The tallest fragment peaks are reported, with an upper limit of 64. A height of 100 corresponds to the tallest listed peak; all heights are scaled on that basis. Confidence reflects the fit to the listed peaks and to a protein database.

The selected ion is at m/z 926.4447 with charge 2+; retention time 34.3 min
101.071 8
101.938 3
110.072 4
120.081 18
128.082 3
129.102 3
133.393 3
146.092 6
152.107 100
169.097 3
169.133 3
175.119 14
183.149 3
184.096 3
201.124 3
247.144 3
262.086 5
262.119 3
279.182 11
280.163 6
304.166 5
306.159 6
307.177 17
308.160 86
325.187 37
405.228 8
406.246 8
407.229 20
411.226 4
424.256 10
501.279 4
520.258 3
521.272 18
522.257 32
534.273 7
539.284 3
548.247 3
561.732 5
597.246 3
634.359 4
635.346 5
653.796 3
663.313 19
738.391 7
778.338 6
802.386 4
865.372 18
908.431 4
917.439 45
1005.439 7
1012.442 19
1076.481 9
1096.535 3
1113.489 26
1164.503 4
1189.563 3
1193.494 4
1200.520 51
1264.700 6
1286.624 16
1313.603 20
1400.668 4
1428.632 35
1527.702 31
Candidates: {"QK(+68.03)VDLSTFSDEEVMR": 0.99}
Modified residues: crotonylation on K2 | Elemental formula: C79H126N20O29S | Precursor error: +1.5 ppm | Intensity explained: 69% | Bond coverage: 13 of 14 | Protein: DNA-directed RNA polymerase subunit beta (rpoB, P0A8V4) | Protein positions: 1157-1171 | Order not shown by the fragments: Q1-K2
Interpreted peaks: 308.16 is b2-NH3+; 1200.52 is y10+; 917.44 is precursor-H2O++; 325.19 is b2+; 1428.63 is y12+; 522.26 is b4-NH3+; 1527.70 is y13+; 1113.49 is y9+; 1313.60 is y11+; 407.23 is b3-NH3+; 663.31 is y5+; 1012.44 is y8+; 521.27 is b4-H2O+; 120.08 is imm F; 865.37 is y7+; 307.18 is b2-H2O+; 175.12 is y1+; 424.26 is b3+; 101.07 is a1+; 406.25 is b3-H2O+; 405.23 is y3+; 534.27 is y4+; 778.34 is y6+; 306.16 is y2+; 635.35 is b5-NH3+; 634.36 is b5-H2O+; 411.23 is internal K(+68.03)VD; 539.28 is b4+; 548.25 is y9-H2O++; 201.12 is internal LS

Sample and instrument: Organism: Escherichia coli. Proteolytic enzyme: trypsin. Peptides were fragmented with HCD and the spectra were recorded on Q Exactive.